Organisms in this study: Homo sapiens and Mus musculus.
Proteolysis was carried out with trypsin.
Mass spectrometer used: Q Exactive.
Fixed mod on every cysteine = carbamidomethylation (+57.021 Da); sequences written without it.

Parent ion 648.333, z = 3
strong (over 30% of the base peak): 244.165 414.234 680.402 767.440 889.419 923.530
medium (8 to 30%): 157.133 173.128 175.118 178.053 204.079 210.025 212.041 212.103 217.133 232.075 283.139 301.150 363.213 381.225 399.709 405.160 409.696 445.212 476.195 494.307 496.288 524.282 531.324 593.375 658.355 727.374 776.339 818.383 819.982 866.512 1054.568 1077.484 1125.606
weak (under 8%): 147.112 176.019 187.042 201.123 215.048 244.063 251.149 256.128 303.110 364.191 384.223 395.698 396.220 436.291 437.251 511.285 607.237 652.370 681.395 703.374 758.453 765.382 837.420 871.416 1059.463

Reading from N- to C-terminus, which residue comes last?
K (lysine).

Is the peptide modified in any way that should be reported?
Nope.

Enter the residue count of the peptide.
18 residues in total.

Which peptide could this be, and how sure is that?
  DGKLPFCAMGVSSVIHPK - 99%

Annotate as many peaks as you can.
m/z 767.440: y7
m/z 923.530: y9
m/z 889.419: b8
m/z 680.402: y6
m/z 244.165: y2
m/z 414.234: b4
m/z 381.225: y3
m/z 1077.484: b10
m/z 1054.568: y10
m/z 494.307: y4
m/z 232.075: internal CA
m/z 658.355: b6
m/z 866.512: y8
m/z 409.696: b7^2
m/z 593.375: y5
m/z 476.195: internal PFCA
m/z 204.079: internal CA-CO
m/z 1125.606: y11
m/z 405.160: internal PFC
m/z 283.139: b3-H2O
m/z 301.150: b3
m/z 445.212: b8^2
m/z 818.383: b7
m/z 363.213: y3-H2O
m/z 251.149: internal IH
m/z 437.251: internal SVIH
m/z 396.220: b4-H2O
m/z 607.237: internal PFCAM
m/z 384.223: y7^2
m/z 147.112: y1
m/z 871.416: b8-H2O
m/z 1059.463: b10-H2O
m/z 765.382: y14^2
m/z 511.285: b5

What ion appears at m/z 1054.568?
m/z 1054.568 is labelled y10, which refers to the last 10 residues (MGVSSVIHPK), charge 1+.

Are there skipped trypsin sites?
It contains 1, located after K3.

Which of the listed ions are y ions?
y1, y2, y3, y4, y5, y6, y7, y8, y9, y10, y11 and y14.